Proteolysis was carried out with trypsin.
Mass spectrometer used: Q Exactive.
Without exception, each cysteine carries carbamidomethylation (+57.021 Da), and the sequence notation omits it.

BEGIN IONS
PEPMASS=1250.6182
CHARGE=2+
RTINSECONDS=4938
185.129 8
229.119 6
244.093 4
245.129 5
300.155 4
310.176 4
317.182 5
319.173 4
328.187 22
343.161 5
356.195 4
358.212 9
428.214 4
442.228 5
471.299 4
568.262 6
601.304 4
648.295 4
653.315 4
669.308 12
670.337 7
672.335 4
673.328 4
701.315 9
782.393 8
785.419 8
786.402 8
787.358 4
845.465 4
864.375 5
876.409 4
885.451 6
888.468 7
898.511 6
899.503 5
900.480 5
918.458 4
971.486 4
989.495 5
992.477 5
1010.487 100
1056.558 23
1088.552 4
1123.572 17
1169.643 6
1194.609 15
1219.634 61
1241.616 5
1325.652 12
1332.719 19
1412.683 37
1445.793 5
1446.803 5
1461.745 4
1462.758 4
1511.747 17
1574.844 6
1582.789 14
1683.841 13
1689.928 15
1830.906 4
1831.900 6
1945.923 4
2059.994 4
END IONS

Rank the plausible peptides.
LDVINDFTAVSMAIPMLTEEYK
Estimated confidence: 0.99
Could also be: nothing close

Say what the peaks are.
internal-AI 185.129
b2 229.119
internal-ML 245.129
y2 310.176
b3 328.187
internal-IND 343.161
internal-DVIN 442.228
y4 568.262
b6-NH3 653.315
y5 669.308
b6 670.337
internal-PMLTEE 701.315
y6 782.393
b8 918.458
b9-H2O 971.486
b9 989.495
y8-H2O 992.477
y8 1010.487
b10 1088.552
y9 1123.572
y10 1194.609
prec-H2O^2+ 1241.616
y11 1325.652
y12 1412.683
y13 1511.747
y14 1582.789
y15 1683.841
y16 1830.906
y16 13C 1831.900
y17 1945.923
y18 2059.994